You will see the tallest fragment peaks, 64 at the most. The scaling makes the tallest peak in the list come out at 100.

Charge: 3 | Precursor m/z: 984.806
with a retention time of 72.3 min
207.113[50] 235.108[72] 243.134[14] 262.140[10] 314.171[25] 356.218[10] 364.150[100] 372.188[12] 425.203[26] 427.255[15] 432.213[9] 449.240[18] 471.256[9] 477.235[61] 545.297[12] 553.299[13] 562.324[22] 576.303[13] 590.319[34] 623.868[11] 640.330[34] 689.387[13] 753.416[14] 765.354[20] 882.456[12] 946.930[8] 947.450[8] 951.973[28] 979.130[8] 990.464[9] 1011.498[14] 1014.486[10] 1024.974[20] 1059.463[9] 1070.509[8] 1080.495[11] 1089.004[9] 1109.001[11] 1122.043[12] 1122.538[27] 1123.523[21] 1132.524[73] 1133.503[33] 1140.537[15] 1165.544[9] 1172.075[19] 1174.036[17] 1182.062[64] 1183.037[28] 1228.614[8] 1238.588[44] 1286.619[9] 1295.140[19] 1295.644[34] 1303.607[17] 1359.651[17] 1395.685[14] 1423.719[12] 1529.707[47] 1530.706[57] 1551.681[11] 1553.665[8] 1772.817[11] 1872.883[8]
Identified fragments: no ion series assigned
Top candidate: no reliable match
Observed mass: 2951.396 Da

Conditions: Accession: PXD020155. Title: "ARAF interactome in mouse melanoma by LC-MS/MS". The sample comes from Mus musculus. Sample details: strain: NRAS-mutated mouse melanoma cells; material: cultured melanoma cells; medium: HAM F-12 with 10% fetal bovine serum; extract: anti-ARAF immunoprecipitation, on-bead tryptic digest. Proteins were proteolysed with trypsin. MS/MS on Q Exactive HF-X, fragmentation by HCD.